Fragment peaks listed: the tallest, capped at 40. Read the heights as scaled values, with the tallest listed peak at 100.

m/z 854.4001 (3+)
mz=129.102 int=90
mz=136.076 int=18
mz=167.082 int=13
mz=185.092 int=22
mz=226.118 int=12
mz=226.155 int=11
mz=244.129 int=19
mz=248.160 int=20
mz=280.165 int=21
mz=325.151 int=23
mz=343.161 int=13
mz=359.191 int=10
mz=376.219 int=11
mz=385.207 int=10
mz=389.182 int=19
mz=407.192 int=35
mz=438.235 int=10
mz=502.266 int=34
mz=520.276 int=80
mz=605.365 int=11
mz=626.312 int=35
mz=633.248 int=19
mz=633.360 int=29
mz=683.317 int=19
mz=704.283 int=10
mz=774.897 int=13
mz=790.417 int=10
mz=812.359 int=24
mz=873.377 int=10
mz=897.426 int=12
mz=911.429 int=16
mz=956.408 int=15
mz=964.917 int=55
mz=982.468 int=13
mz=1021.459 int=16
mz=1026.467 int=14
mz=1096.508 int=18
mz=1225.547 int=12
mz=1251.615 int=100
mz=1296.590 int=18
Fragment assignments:
129.10	y(1)-H2O
136.08	imm Y
167.08	int. PS-H2O
185.09	int. PS
244.13	int. DK
248.16	y(2)
359.19	y(3)-NH3
376.22	y(3)
389.18	b(3)-H2O
407.19	b(3)
502.27	b(4)-H2O
520.28	b(4)
605.37	a(5)
633.25	int. PSC[+57.0215]C[+57.0215]K
633.36	b(5)
683.32	y(5)
704.28	int. PSC[+57.0215]C[+57.0215]KA
812.36	y(6)
911.43	y(7)
956.41	y(16)-NH3++
964.92	y(16)++
982.47	y(8)
1021.46	y(17)++
1096.51	y(9)
1225.55	y(10)
1296.59	y(11)
Peptide call: YDKIIPSC[+57.0215]C[+57.0215]KAENAVEC[+57.0215]FQTK (99%)
Molecular formula: C109H173N29O36S3 | Matched intensity: 69% | Protein match: Alpha-fetoprotein (AFP, P02771) | Species: Homo sapiens | Neutral mass: 2560.178 Da | Order taken from the database: Y1-K3, P6-K10, C17-F18, T20-K21
Likely co-fragmented peptide: SAPSIPKENFSC[+57.0215]LTR, charge 2, m/z 853.93; its peaks: b(4) 343.16, y(7) 897.43, y(8) 1026.47, y(10) 1251.62

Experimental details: Derived from Homo sapiens. Conditions of this sample: clinical group: histologically normal; time: fetal; material: ovary; extract: basic reversed-phase peptide fractionation; method: basic reversed-phase fractionation, LTQ Orbitrap Elite; fraction: 09. Peptides were generated by digestion with trypsin. Frag. method: HCD.